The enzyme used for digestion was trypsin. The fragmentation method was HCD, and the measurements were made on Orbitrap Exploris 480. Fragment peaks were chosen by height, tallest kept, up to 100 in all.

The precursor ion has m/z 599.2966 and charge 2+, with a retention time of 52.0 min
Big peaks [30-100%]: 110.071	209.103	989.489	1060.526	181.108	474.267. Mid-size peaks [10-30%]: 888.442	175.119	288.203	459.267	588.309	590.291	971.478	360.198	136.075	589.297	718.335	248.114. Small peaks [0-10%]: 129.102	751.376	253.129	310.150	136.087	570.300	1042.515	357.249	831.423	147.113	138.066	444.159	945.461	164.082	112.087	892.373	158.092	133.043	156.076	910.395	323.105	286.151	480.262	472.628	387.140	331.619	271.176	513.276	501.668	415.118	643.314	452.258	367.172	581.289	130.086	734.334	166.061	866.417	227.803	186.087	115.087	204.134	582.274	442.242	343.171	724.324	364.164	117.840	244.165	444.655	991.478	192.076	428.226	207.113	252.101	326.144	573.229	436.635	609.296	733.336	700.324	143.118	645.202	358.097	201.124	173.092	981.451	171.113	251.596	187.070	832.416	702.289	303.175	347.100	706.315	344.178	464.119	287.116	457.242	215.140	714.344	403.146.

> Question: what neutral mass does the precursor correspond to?
Multiplying (m/z − 1.00728) by 2 gives a neutral mass of 1196.579 Da.

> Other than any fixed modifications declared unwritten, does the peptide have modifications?
Nope.

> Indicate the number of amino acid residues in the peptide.
11 amino acid residues.

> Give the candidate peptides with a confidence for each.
{"HATGIEDGELR": 0.99}

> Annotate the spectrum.
110.071 -> Imm-H, 112.087 -> Imm-R-NH3, 143.118 -> internal GI-CO, 158.092 -> y1-NH3, 171.113 -> internal GI, 173.092 -> internal AT, 175.119 -> y1, 181.108 -> a2, 187.070 -> internal GE, 209.103 -> b2, 271.176 -> y2-NH3, 288.203 -> y2, 310.150 -> b3, 367.172 -> b4, 457.242 -> y4-NH3, 474.267 -> y4, 589.297 -> y5, 590.291 -> precursor-H2O++, 609.296 -> b6, 700.324 -> y6-H2O, 706.315 -> b7-H2O, 718.335 -> y6, 724.324 -> b7, 831.423 -> y7, 888.442 -> y8, 892.373 -> b9-H2O, 910.395 -> b9, 971.478 -> y9-H2O, 989.489 -> y9, 1042.515 -> y10-H2O, 1060.526 -> y10

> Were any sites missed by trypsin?
None were missed.

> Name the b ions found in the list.
b2, b3, b4, b6, b7 and b9.

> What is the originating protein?
Cullin-4B (Cul4b, A2A432), residues 826 to 836.

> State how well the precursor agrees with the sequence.
Theory gives m/z 599.2966; the error is then +0.1 ppm.